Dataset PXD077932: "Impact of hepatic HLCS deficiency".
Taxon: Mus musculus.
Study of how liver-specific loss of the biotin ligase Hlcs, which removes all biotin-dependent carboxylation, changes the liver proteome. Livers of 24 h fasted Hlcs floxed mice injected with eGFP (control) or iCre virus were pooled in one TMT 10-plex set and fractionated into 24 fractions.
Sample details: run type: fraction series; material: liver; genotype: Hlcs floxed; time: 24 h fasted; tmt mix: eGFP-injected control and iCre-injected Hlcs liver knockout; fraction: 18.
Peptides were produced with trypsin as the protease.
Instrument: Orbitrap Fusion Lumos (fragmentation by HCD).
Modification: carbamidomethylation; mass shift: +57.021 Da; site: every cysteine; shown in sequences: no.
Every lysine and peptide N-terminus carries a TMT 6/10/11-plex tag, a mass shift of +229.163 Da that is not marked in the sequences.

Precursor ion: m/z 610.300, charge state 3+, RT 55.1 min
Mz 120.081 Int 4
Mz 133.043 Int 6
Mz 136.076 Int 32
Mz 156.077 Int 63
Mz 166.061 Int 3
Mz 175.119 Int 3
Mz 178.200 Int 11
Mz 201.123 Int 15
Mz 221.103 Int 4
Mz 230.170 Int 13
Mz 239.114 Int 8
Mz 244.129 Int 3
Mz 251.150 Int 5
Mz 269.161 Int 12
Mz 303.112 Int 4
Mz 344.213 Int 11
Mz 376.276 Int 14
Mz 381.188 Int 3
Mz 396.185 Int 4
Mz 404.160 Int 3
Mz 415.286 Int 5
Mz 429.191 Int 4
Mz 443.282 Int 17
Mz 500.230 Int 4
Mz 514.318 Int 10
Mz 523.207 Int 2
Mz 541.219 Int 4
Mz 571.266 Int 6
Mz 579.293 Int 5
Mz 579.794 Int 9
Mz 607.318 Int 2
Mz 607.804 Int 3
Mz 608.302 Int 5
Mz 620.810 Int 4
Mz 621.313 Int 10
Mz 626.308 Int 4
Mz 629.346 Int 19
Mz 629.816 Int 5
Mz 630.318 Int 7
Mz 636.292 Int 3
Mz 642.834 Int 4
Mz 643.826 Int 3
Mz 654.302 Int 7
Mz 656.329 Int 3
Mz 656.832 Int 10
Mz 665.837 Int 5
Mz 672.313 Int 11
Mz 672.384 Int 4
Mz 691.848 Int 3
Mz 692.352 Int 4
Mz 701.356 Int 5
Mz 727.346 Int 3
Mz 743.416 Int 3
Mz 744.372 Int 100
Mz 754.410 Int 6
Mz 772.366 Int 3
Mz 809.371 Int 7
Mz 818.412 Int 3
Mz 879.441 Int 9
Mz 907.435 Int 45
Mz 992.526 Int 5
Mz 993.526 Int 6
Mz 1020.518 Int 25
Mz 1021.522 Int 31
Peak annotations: 133.043: C(cam) immonium, 136.076: Y immonium, 156.077: y1, 221.103: HT-H2O internal, 230.170: tag ion, 239.114: HT internal, 244.129: TAA internal, 251.150: y2-H2O, 269.161: y2, 303.112: AAC internal, 344.213: b1, 381.188: HTAA internal, 396.185: y7-H2O++, 404.160: TAAC internal, 415.286: a2, 429.191: y3, 443.282: b2, 500.230: y4, 514.318: b3, 571.266: y5, 579.293: b8++, 620.810: b9-H2O++, 629.346: b4, 629.816: b9++, 630.318: b9++ iso1, 654.302: y6-H2O, 656.329: b10-H2O++, 672.313: y6, 691.848: b11-H2O++, 692.352: b11-H2O++ iso1, 727.346: b5-NH3, 744.372: b5, 809.371: y7, 879.441: a6, 907.435: b6, 992.526: a7, 993.526: a7 iso1, 1020.518: b7, 1021.522: b7 iso1
Candidate: NVADDYIHTAACLH
ID confidence: 99%
Calculated mass: 1827.8777 Da
Bonds covered: 13 of 13
Protein's organism: Mus musculus
Order not fixed by the main ion series: none